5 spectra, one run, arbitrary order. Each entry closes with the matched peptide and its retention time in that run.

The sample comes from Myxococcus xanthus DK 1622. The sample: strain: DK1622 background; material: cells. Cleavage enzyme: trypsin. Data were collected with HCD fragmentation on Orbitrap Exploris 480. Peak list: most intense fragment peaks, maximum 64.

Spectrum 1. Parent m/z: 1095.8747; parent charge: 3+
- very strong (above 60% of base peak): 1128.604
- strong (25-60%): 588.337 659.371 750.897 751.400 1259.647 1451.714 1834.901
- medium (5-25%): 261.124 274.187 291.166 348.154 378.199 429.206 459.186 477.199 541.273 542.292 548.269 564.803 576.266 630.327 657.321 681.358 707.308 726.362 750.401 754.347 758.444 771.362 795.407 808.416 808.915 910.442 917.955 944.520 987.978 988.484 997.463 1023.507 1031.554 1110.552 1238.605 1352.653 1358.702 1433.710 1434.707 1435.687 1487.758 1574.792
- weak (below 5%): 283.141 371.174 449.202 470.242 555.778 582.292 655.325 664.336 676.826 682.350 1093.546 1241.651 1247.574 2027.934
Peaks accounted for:
y_3 +SGK: 291.166
y_4 +S: 378.199
y_6 +PL: 588.337
y_7 +A: 659.371
y_8 +V: 758.444
y_9 +W: 944.520
y_10 +S: 1031.554
y_11 +P: 1128.604
y_11 2+: 564.803
y_12 +M: 1259.647
y_12 2+: 630.327
y_13 +V: 1358.702
y_14 +E: 1487.758
y_15 +S: 1574.792
y_17 +PY: 1834.901
y_17 2+: 917.955
b_5: 429.206
b_6 +L: 542.292
b_7 +D: 657.321
b_8 +N: 771.362
b_10 +PE: 997.463
b_11 +L: 1110.552
b_12 +Q: 1238.605
b_13 +N: 1352.653
b_14 +V: 1451.714
b_4-H2O: 283.141
b_8-NH3: 754.347
b_14-H2O: 1433.710
int. PY: 261.124
int. PYS: 348.154
int. PSW: 371.174
int. PSWV: 470.242
int. PYSE: 477.199
int. PYSEV: 576.266
int. PELQN: 582.292
int. PELQNV: 681.358
int. PYSEVM: 707.308
Top hit: AASAQLDNPELQNVPYSEVMPSWVAPLSSGK, probability 99%
Recorded at 37.2 min

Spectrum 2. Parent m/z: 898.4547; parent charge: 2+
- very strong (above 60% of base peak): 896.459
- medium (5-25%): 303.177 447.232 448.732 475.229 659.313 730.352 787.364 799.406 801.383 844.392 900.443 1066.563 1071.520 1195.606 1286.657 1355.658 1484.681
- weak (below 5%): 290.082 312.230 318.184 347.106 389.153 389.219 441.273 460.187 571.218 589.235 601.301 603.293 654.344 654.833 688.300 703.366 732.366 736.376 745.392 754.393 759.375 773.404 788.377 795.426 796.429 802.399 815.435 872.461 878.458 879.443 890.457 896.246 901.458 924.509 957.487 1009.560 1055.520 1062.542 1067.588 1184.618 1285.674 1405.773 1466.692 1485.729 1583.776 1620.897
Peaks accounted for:
y_3 +GAR: 303.177
y_5 +GN[+0.9840]: 475.229
y_6 +Q: 603.293
y_8 +PV: 799.406
y_9 +P: 896.459
y_9 2+: 448.732
y_10 +L: 1009.560
y_11 +G: 1066.563
y_12 +E: 1195.606
y_13 +C[+57.0215]: 1355.658
y_14 +E: 1484.681
y_15 +V: 1583.776
b_3 +LVV: 312.230
b_4 +E: 441.273
b_5 +C[+57.0215]: 601.301
b_6 +E: 730.352
b_7 +G: 787.364
b_8 +L: 900.443
y_9-NH3: 879.443
y_14-H2O: 1466.692
a_7: 759.375
a_8: 872.461
int. EC[+57.0215]: 290.082
int. C[+57.0215]EGL: 460.187
Top hit: LVVEC[+57.0215]EGLPPVQGN[+0.9840]GAR, probability 98%
Recorded at 23.6 min

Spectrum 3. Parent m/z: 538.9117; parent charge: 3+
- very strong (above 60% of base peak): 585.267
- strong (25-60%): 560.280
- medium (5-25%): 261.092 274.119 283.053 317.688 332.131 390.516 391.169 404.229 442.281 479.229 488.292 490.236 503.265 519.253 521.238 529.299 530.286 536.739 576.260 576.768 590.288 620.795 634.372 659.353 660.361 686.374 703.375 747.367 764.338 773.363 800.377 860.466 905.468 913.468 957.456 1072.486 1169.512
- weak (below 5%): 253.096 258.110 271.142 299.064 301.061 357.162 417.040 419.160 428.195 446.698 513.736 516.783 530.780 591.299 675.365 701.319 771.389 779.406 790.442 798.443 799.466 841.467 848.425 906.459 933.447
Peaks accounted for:
y_4: 521.238
y_6 +HI: 771.389
y_8 +GE: 957.456
y_8 2+: 479.229
y_9 +N[+0.9840]: 1072.486
y_9 2+: 536.739
y_10 +P: 1169.512
y_10 2+: 585.267
y_11 2+ +A: 620.795
y_13 2+ +WT: 764.338
b_2 +SW: 274.119
y_10-H2O 2+: 576.260
b_3-H2O: 357.162
b_4-H2O: 428.195
Top hit: SWTAPN[+0.9840]GEHIDQMK, probability 99%
Recorded at 19.0 min

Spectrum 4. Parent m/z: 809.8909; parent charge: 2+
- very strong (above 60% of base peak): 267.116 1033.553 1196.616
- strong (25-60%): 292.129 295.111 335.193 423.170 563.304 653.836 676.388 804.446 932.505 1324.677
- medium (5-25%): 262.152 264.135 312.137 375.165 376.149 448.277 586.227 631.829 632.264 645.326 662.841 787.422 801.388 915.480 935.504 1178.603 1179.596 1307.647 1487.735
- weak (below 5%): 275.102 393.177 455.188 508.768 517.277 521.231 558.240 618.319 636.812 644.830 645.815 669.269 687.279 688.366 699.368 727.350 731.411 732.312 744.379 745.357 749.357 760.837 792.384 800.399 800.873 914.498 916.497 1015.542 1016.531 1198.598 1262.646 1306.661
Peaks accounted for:
y_3 +TSK: 335.193
y_4 +L: 448.277
y_5 +D: 563.304
y_6 +L: 676.388
y_7 +Q: 804.446
y_8 +Q: 932.505
y_9 +T: 1033.553
y_9 2+: 517.277
y_10 +Y: 1196.616
y_11 +Q: 1324.677
y_11 2+: 662.841
y_12 +Y: 1487.735
y_12 2+: 744.379
b_2 +MY: 295.111
b_3 +Q: 423.170
b_5 +YT: 687.279
y_7-NH3: 787.422
y_8-H2O: 914.498
y_8-NH3: 915.480
y_9-H2O: 1015.542
y_9-NH3: 1016.531
y_9-NH3 2+: 508.768
y_10-H2O: 1178.603
y_10-NH3: 1179.596
y_11-H2O: 1306.661
y_11-NH3: 1307.647
y_11-H2O 2+: 653.836
b_5-H2O: 669.269
a_2: 267.116
int. YQ-CO: 264.135
int. YQ: 292.129
int. QYT-H2O: 375.165
int. QYT: 393.177
Top hit: MYQYTQQLDLTSK, probability 99%
Recorded at 23.1 min

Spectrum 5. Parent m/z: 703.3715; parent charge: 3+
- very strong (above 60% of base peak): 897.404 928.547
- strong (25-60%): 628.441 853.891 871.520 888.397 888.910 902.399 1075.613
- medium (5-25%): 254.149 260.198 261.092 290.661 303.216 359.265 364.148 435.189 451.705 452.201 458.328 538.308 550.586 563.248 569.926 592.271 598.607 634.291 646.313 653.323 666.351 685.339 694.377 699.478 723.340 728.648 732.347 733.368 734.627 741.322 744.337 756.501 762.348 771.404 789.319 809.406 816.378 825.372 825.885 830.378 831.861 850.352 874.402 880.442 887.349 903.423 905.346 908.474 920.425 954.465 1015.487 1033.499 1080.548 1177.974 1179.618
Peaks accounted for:
y_2 +LK: 260.198
y_3 +V: 359.265
y_4 +V: 458.328
y_6 +GL: 628.441
y_7 +A: 699.478
y_8 +G: 756.501
y_9 +N[+0.9840]: 871.520
y_10 +G: 928.547
y_11 +F: 1075.613
y_11 2+: 538.308
b_3 +TFD: 364.148
b_4 +A: 435.189
b_5 +Q: 563.248
b_6 +A: 634.291
b_7 +Q: 762.348
b_9 +GT: 920.425
b_10 +L: 1033.499
b_7-H2O: 744.337
b_9-H2O: 902.399
b_10-H2O: 1015.487
Top hit: TFDAQAQGTLFGN[+0.9840]GAGLVVLK, probability 99%
Recorded at 35.4 min